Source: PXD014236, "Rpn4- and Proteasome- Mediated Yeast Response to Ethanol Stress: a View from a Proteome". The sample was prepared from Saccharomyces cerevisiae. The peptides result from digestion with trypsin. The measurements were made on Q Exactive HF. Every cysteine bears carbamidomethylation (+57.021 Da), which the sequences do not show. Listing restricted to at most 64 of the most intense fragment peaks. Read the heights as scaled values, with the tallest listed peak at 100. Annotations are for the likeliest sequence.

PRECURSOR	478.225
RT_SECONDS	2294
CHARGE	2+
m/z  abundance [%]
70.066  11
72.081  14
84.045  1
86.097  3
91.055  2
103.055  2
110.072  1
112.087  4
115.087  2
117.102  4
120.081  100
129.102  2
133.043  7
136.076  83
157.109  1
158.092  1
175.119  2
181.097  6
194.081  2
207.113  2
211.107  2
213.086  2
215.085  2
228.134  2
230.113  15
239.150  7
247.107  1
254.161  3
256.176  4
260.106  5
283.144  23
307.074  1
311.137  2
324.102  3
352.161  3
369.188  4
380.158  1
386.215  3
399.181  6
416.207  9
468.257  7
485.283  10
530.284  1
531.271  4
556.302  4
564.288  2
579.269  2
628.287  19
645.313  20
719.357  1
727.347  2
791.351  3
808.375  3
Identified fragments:
m/z 230.11: y2 +PN
m/z 386.22: y3 +R
m/z 485.28: y4 +V
m/z 645.31: y5 +C
m/z 808.38: y6 +Y
m/z 311.14: b2 +FY
m/z 213.09: y2-17
m/z 369.19: y3-17
m/z 468.26: y4-17
m/z 628.29: y5-17
m/z 791.35: y6-17
m/z 283.14: a2
m/z 254.16: int. RP
m/z 256.18: int. VR
m/z 260.11: int. CV
m/z 324.10: int. YC
m/z 416.21: int. CVR
m/z 579.27: int. YCVR
m/z 70.07: P immonium
m/z 72.08: V immonium
m/z 112.09: R-17 immonium
m/z 120.08: F immonium
m/z 133.04: C(cam) immonium
m/z 136.08: Y immonium
Candidate: FYCVRPN 99%
Monoisotopic mass: 954.4382 Da
Share of listed intensity explained: 83%
Backbone bonds with an ion: 5 of 6
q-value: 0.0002
Protein: Vesicle-associated membrane protein-associated protein SCS2 (SCS2, P40075)
Protein positions: 46-52
Taxon: Saccharomyces cerevisiae
Cleavage: one end was not made by the enzyme
Residues whose order the peaks leave open: P6-N7